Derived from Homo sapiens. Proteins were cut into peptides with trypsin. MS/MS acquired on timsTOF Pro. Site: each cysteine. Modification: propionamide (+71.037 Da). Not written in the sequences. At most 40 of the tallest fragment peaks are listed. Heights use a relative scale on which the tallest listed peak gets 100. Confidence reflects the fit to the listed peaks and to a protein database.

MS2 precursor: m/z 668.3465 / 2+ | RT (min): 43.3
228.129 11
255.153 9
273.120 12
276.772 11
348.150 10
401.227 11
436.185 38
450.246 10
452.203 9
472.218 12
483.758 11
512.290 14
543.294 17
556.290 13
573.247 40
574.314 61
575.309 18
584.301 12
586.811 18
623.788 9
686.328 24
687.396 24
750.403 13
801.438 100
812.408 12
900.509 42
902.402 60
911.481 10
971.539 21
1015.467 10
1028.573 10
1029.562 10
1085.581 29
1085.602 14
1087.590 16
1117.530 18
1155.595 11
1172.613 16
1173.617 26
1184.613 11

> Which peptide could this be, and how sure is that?
YSGGAVNLYHVR
Estimated probability: 99%

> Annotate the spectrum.
574.314 -> y4, 687.396 -> y5, 801.438 -> y6, 401.227 -> y6^2, 900.509 -> y7, 971.539 -> y8, 1028.573 -> y9, 1085.581 -> y10, 543.294 -> y10^2, 1172.613 -> y11, 586.811 -> y11^2, 436.185 -> b5, 1155.595 -> y11-17, 273.120 -> int SGGA

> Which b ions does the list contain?
b5.

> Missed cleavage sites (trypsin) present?
Missed sites: 0.